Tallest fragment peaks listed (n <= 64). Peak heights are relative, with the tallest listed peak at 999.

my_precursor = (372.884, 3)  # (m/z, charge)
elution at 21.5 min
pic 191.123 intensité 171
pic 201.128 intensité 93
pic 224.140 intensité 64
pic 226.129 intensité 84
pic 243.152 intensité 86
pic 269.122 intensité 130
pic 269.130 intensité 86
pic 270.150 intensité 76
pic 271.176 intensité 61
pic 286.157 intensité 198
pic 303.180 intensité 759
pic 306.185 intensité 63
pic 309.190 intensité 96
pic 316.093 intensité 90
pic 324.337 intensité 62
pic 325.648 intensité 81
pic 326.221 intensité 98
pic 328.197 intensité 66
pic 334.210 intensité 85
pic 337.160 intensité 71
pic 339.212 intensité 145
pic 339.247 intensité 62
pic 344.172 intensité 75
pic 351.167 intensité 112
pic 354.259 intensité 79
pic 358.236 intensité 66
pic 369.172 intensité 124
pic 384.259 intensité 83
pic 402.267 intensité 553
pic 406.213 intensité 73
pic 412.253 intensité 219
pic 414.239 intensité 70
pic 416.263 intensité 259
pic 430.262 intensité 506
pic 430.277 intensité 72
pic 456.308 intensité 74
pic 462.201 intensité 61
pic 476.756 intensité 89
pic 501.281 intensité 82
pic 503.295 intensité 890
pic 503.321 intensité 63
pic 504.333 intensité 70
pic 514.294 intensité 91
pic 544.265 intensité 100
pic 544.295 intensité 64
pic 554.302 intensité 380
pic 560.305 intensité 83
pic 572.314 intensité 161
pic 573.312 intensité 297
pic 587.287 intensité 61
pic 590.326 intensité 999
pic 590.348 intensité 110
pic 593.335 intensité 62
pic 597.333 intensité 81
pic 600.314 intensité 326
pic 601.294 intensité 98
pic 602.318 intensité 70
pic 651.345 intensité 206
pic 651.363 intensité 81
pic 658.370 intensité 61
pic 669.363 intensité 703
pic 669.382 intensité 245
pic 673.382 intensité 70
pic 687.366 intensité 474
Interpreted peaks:
| m/z | ion |
|---|---|
| 303.180 | y2 |
| 412.253 | b4-H2O |
| 416.263 | y3 |
| 430.262 | b4 |
| 503.295 | y4 |
| 572.314 | y5-H2O |
| 590.326 | y5 |
| 597.333 | b6-NH3 |
| 669.363 | y6-H2O |
| 687.366 | y6 |
Proposed peptide: KTSIPSSLQR [0.98]
Mods: none; Molecular formula: C47H85N15O16; Intensity explained: 45%; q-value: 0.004; Observed mass: 1115.630 Da

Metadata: Sample conditions: extract: PBS wash with protease inhibitors. The digestion used trypsin. Instrument | timsTOF Pro.